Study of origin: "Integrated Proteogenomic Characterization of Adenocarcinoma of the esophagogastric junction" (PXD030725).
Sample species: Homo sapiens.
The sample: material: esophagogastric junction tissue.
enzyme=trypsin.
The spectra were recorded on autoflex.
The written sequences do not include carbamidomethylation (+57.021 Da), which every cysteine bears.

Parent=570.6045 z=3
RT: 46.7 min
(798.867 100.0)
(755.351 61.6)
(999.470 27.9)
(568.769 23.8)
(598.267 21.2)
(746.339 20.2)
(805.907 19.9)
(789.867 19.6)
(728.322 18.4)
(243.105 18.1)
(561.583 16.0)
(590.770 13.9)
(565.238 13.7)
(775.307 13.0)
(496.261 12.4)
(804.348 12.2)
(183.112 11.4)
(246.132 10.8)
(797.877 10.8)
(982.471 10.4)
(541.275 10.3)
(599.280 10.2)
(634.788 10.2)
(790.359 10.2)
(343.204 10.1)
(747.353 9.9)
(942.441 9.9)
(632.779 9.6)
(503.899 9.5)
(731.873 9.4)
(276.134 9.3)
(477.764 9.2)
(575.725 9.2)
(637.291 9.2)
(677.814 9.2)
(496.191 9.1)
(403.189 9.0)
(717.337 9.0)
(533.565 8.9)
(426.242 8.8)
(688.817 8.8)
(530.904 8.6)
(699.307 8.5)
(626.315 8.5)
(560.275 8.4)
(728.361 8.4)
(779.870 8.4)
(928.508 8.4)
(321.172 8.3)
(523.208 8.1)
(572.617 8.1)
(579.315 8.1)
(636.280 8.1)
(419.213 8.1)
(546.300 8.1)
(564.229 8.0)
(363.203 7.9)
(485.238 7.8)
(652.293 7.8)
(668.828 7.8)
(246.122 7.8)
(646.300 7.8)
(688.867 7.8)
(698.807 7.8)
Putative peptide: ISIEMHGTLEDQLSH (0.99)
Formula: C72H116N20O26S
Precursor mass error: -10.1 ppm
Backbone bonds with an ion: 10 of 14
Neutral mass: 1708.792 Da
Termini: one end was not made by the enzyme
Fragment annotation: 183.11 (b2-H2O); 243.11 (y2); 503.90 (y13³⁺); 568.77 (y10²⁺); 599.28 (y5); 677.81 (b12²⁺); 698.81 (y12²⁺); 699.31 (y12²⁺ iso1); 728.32 (y6); 746.34 (y13-H2O²⁺); 755.35 (y13²⁺); 789.87 (y14-H2O²⁺); 790.36 (y14-NH3²⁺); 798.87 (y14²⁺); 942.44 (y8); 999.47 (y9)